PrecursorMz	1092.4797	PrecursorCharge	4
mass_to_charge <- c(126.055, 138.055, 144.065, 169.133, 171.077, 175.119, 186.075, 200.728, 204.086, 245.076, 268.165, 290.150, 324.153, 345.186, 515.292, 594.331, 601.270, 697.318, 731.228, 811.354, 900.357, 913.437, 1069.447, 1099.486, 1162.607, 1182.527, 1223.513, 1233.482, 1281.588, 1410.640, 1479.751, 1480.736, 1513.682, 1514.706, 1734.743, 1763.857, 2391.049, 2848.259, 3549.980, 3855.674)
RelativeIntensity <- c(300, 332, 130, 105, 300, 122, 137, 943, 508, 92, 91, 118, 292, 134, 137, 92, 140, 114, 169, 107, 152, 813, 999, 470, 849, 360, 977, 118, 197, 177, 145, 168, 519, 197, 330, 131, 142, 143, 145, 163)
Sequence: HIQSDTEEELVEPVAAYGPHPEEEQEAEPPEPFEYTED
Confidence in the match: low
Competing matches: -
Observed mass: 4365.890 Da
Matched peaks: 900.357 y7, 1223.513 y10, 811.354 b7, 1069.447 b9, 1182.527 b10, 1281.588 b11, 1410.640 b12, 245.076 y2-H2O, 697.318 b12-NH3²⁺, 268.165 PVA internal, 324.153 EPP internal

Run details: Source species: Apis mellifera. The protein sample was treated with trypsin for digestion. Instrument for these spectra: Q Exactive.